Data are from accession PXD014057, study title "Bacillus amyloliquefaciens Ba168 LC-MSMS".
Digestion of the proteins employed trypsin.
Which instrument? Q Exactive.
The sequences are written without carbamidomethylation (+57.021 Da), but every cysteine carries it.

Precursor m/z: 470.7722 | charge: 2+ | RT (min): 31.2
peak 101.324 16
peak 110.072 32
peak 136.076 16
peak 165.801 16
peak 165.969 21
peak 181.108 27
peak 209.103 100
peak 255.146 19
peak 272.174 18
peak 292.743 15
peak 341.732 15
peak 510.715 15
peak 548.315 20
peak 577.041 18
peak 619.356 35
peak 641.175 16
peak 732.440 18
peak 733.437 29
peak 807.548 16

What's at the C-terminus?
R, arginine.

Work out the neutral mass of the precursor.
The expression (m/z − 1.00728) × 2 evaluates to 939.530 Da.

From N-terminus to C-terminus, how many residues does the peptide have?
Residues: 8.

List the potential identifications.
AHIAYIPR, probability 99%

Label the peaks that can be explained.
209.103  b(2)
619.356  y(5)
110.072  immonium H
181.108  a(2)
548.315  y(4)
255.146  y(2)-NH3
732.440  y(6)
272.174  y(2)
136.076  immonium Y

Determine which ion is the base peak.
The signal at m/z 209.103 is annotated b(2): the first 2 residues (AH), charge 1+.

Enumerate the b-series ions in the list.
b2.

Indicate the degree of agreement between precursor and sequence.
Referenced to the computed m/z of 470.7718, the error is +0.9 ppm.